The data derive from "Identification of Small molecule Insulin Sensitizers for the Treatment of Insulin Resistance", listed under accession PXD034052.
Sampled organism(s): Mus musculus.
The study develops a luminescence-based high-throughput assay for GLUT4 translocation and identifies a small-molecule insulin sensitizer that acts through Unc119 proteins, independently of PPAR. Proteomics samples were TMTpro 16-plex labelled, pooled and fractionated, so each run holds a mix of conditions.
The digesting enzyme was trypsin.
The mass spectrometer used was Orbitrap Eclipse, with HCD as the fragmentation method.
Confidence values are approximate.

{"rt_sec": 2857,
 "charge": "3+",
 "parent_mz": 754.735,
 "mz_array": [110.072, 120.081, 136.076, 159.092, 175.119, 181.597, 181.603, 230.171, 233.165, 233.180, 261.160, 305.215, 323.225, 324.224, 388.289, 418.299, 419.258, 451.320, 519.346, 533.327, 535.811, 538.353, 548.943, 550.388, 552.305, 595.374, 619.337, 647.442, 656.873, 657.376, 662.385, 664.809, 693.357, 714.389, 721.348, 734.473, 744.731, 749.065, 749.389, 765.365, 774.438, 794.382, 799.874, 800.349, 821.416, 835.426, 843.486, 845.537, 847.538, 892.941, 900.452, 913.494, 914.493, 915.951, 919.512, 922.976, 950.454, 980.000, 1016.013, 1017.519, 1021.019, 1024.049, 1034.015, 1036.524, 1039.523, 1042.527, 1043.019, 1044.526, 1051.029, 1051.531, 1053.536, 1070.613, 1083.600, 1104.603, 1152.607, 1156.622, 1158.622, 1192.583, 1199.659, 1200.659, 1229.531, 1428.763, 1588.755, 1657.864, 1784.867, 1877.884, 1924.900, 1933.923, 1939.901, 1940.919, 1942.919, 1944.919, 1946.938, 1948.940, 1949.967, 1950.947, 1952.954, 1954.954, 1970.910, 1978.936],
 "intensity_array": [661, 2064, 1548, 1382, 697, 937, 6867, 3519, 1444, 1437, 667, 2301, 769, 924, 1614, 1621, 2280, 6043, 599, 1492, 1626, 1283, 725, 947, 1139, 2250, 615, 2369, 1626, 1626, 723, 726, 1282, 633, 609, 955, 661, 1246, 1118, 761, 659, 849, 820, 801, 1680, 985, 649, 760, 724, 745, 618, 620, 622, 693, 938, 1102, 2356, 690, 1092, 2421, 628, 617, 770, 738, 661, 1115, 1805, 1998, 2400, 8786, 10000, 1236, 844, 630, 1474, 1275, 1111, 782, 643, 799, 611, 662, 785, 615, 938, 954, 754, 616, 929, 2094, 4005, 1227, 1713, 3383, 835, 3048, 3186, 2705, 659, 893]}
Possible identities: no peptide assigned